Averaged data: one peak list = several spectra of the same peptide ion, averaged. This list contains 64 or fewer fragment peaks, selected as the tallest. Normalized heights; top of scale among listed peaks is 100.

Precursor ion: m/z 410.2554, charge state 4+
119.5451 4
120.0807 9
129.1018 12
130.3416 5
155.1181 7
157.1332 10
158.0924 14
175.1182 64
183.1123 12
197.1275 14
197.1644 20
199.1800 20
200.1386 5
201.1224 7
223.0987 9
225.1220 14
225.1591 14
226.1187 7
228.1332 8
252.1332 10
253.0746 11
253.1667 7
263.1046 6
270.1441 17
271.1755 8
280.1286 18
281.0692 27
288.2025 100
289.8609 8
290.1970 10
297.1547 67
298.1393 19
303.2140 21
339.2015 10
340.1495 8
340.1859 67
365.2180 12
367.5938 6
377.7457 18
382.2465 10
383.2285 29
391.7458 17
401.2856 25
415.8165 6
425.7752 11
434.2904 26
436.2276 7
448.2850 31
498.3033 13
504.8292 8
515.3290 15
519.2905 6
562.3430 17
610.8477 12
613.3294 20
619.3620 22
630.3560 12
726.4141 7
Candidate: RRKPMILLDNILR - high, 99%
PTMs: none
Molecular formula: C72H132N24O17S
Theoretical neutral mass: 1636.9923 Da
Share of listed intensity explained: 43%
Bond coverage: 7 of 12
From protein: Polyphosphate kinase (ppk, P0A7B1)
Location: 192-204
Taxon: Escherichia coli
Annotated peaks:
- 288.2025: y2
- 175.1182: y1
- 448.2850: b7++
- 383.2285: b6-NH3++
- 401.2856: y3
- 619.3620: b10++
- 613.3294: y5-NH3
- 562.3430: b9++
- 391.7458: b6++
- 515.3290: y4
- 158.0924: y1-NH3
- 498.3033: y4-NH3
- 630.3560: y5
- 610.8477: b10-NH3++
- 271.1755: y2-NH3
- 504.8292: b8++
- 228.1332: int NI
- 726.4141: y6-NH3
- 200.1386: int NI-CO

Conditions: The sample was taken from Escherichia coli. Fragmentation was done with HCD.